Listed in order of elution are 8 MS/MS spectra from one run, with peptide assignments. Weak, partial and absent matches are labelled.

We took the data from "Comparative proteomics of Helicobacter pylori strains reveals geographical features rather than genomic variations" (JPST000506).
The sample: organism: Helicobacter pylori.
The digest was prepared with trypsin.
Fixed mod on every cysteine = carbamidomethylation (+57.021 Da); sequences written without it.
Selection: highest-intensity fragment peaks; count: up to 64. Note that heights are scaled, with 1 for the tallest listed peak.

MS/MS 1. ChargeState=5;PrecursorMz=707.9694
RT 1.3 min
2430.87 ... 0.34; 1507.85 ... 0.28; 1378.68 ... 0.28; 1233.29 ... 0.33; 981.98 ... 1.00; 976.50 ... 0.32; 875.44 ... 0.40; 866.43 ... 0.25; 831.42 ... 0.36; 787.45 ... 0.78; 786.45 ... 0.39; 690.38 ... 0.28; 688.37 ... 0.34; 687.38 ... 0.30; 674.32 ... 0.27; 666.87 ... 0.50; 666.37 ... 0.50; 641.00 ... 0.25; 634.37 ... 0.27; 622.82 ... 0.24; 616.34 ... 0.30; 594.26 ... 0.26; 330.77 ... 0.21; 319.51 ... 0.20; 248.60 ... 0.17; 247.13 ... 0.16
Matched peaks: 634.37 (y5); 976.50 (y8); 666.37 (y12++); 787.45 (y14++); 831.42 (b15++); 981.98 (b18++); 866.43 (b16-NH3++); 666.87 (y12++ M+1)
Sequences that fit: {"DSVALDHFLIEHGINSVDIEGIGKNDLM[Oxidation]NLLK": "tentative"}
Neutral mass: 3534.811 Da

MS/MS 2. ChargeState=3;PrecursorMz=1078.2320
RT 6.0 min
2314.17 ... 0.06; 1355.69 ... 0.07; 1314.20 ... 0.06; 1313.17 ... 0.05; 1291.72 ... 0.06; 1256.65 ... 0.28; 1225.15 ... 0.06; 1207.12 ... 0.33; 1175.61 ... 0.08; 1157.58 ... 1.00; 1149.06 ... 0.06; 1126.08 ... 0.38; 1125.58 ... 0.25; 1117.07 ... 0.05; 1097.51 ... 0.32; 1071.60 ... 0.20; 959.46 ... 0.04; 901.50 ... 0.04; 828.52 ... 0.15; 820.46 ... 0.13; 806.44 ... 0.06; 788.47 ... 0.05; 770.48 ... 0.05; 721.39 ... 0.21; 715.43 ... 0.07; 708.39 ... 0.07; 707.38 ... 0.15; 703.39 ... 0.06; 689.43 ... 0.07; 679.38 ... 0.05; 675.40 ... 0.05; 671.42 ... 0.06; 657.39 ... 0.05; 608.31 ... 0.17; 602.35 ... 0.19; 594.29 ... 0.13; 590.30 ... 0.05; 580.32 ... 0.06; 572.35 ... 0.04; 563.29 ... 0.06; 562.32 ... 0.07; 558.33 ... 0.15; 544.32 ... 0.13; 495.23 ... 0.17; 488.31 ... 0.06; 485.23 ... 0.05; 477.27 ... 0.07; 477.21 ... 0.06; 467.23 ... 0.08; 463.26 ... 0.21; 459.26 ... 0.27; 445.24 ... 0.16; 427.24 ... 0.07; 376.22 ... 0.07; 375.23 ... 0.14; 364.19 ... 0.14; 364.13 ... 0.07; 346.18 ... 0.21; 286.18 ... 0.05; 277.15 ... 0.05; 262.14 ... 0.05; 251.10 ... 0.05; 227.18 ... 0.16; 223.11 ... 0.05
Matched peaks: 262.14 (y2); 375.23 (y3); 488.31 (y4); 602.35 (y5); 715.43 (y6); 828.52 (y7); 1071.60 (y10); 1355.69 (y12); 2314.17 (y21); 1157.58 (y21++); 1207.12 (y22++); 1256.65 (y23++); 1313.17 (y24++); 227.18 (b2); 445.24 (b4); 608.31 (b5); 721.39 (b6); 820.46 (b7); 1125.58 (y21-CH4SO++); 1149.06 (y21-NH3++); 427.24 (b4-H2O); 590.30 (b5-H2O); 703.39 (b6-H2O); 580.32 (a5); 223.11 (internal SY-CO); 251.10 (internal SY); 277.15 (internal YL); 346.18 (internal SYL-H2O); 364.19 (internal SYL); 376.22 (internal YLV); 463.26 (internal SYLV); 485.23 (internal PTTAN); 495.23 (internal LMSY); 1126.08 (y21-CH4SO++ M+1)
Sequences that fit: {"LLMSYLVVPTTANFNNVM[Oxidation]HGGELLNLLDK": "confident"}
Share of listed intensity explained: 68% | Backbone bonds with an ion: 14 of 28 | Neutral mass: 3231.674 Da

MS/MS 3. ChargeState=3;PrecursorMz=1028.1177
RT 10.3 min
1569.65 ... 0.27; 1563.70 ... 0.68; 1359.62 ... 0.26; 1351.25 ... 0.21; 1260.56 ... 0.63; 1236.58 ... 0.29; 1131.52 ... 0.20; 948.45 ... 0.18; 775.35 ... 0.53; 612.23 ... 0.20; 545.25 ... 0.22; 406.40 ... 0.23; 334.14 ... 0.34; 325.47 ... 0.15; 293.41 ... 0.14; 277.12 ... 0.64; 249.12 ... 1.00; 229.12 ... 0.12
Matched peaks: 545.25 (y4); 775.35 (y6); 1131.52 (y9); 1260.56 (y10); 1359.62 (y11); 1563.70 (y13); 948.45 (y16++); 277.12 (b2); 334.14 (b3); 612.23 (b5); 249.12 (a2); 229.12 (internal DL)
Sequences that fit: {"FEGYDLSDIM[Oxidation]QGFGFVEENLTECTHK": "fairly confident"}
Share of listed intensity explained: 80% | Backbone bonds with an ion: 10 of 25 | Neutral mass: 3081.331 Da

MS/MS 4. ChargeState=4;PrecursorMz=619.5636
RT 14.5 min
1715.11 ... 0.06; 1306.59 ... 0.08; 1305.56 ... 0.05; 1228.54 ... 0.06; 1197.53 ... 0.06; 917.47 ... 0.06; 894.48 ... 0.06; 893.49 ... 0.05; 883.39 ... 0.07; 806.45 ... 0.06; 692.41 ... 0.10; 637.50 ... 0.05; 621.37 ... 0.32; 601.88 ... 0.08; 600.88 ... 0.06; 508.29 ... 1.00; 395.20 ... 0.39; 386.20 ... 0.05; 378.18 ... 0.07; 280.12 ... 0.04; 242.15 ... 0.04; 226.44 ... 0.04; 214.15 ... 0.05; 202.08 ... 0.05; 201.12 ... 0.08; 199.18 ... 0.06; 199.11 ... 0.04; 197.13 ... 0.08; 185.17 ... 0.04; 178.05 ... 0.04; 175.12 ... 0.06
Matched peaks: 175.12 (y1); 395.20 (y3); 508.29 (y4); 621.37 (y5); 692.41 (y6); 806.45 (y7); 893.49 (y8); 242.15 (b2); 378.18 (y3-NH3); 1305.56 (b11-NH3); 214.15 (a2); 201.12 (internal IS); 202.08 (internal SN); 386.20 (internal ISNA)
Sequences that fit: {"QIDADFDRVDFFISNAIIYGR": "fairly confident"}
Share of listed intensity explained: 71% | Backbone bonds with an ion: 8 of 20 | Neutral mass: 2474.225 Da

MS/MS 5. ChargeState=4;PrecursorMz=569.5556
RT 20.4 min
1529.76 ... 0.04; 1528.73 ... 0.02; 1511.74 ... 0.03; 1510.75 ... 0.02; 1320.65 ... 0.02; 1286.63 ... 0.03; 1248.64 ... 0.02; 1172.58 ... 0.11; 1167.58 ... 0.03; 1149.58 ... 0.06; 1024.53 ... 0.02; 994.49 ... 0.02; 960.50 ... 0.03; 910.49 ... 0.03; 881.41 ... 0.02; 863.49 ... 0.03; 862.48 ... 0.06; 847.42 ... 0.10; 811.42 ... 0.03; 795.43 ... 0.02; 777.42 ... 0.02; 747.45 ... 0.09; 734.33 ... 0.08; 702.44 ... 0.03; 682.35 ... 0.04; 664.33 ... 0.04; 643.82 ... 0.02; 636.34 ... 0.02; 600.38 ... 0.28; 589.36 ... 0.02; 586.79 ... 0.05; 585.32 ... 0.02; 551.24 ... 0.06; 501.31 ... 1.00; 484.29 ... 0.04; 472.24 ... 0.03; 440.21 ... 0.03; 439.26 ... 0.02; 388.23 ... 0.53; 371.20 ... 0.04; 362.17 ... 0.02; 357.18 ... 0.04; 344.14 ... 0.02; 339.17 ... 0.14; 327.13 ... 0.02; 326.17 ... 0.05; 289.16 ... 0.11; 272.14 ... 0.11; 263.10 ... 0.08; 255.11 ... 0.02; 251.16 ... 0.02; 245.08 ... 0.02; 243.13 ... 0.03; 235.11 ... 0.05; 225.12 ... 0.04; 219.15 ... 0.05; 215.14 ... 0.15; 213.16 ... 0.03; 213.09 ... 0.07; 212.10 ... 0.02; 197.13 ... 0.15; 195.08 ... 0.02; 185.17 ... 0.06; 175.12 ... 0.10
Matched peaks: 175.12 (y1); 289.16 (y2); 388.23 (y3); 501.31 (y4); 251.16 (y4++); 600.38 (y5); 747.45 (y6); 862.48 (y7); 243.13 (b2); 357.18 (b3); 682.35 (b6); 795.43 (b7); 1167.58 (b10); 272.14 (y2-NH3); 371.20 (y3-NH3); 484.29 (y4-NH3); 225.12 (b2-H2O); 339.17 (b3-H2O); 551.24 (b5-H2O); 664.33 (b6-H2O); 777.42 (b7-H2O); 1149.58 (b10-H2O); 1248.64 (b11-H2O); 1510.75 (b13-H2O); 1511.74 (b13-NH3); 215.14 (a2); 185.17 (internal VI-CO); 212.10 (internal NP); 213.09 (internal PD); 213.16 (internal VI); 235.11 (internal FD-CO); 245.08 (internal DE); 263.10 (internal FD); 326.17 (internal PDI); 327.13 (internal NPD); 344.14 (internal DEV); 362.17 (internal VFD); 439.26 (internal PDII); 440.21 (internal INPD); 472.24 (internal KDEV)
Sequences that fit: {"EINPDIIKDEVFDFVIVNR": "confident"}
Share of listed intensity explained: 79% | Backbone bonds with an ion: 12 of 18 | Neutral mass: 2274.193 Da

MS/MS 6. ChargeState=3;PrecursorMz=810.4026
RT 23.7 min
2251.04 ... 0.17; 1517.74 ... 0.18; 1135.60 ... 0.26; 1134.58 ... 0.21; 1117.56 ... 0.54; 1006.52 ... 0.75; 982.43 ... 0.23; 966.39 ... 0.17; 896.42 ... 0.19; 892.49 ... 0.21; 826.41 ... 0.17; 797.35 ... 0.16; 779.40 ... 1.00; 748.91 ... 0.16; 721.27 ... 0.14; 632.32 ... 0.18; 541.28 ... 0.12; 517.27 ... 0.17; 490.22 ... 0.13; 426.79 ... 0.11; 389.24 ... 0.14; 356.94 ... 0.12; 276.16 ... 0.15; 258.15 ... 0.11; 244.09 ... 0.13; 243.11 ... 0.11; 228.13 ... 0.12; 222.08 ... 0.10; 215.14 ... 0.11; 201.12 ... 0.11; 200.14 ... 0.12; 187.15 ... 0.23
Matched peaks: 276.16 (y2); 389.24 (y3); 632.32 (y5); 779.40 (y6); 892.49 (y7); 1006.52 (y8); 1134.58 (y9); 982.43 (b9); 258.15 (y2-H2O); 1117.56 (y9-NH3); 187.15 (internal TL-CO); 200.14 (internal LN-CO); 201.12 (internal VT); 215.14 (internal TL); 228.13 (internal LN); 243.11 (internal QN)
Sequences that fit: {"NAPNNEDLNVTLQNIFNEIEK": "fairly confident"}
Share of listed intensity explained: 63% | Backbone bonds with an ion: 8 of 20 | Neutral mass: 2428.186 Da

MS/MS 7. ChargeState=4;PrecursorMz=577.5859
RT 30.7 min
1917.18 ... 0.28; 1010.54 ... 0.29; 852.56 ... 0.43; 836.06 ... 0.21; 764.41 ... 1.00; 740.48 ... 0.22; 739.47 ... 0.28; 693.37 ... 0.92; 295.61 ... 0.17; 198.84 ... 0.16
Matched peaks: 693.37 (y6); 764.41 (y7); 1010.54 (y9); 739.47 (b7); 852.56 (b8)
Sequences that fit: {"LVVKDLALFAGGLFVAGFDAKR": "tentative"}
Neutral mass: 2306.314 Da

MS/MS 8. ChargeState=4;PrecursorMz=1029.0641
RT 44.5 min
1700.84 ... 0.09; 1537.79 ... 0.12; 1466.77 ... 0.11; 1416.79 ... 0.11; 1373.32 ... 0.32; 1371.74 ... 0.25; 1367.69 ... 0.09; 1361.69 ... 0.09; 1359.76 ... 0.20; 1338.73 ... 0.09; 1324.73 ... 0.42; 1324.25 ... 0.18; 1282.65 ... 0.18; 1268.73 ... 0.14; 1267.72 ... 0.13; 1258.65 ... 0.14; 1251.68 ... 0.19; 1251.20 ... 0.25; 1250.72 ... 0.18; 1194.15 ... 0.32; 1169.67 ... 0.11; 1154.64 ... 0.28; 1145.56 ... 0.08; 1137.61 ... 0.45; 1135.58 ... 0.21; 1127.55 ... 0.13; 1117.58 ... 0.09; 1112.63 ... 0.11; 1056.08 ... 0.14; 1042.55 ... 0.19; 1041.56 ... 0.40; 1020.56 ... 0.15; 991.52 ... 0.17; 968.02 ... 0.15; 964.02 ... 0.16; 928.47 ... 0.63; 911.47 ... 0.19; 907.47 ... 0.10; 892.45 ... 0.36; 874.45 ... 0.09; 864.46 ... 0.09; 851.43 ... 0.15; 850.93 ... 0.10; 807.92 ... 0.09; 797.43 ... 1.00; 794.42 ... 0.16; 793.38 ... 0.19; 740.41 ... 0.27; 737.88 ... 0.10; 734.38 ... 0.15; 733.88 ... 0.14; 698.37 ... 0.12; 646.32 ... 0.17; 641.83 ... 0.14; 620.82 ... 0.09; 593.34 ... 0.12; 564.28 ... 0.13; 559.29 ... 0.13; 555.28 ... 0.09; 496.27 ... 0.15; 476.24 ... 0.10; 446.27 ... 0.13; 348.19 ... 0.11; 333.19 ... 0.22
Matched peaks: 476.24 (y4); 1367.69 (y11); 1537.79 (y13); 1700.84 (y14); 850.93 (y14++); 907.47 (y15++); 964.02 (y16++); 1020.56 (y17++); 864.46 (b8); 851.43 (y14++ M+1)
Sequences that fit: {"MSKSAIFVVSGFLAFLLYVLLLYGLLLERHNEEAEK": "tentative"}
Neutral mass: 4112.227 Da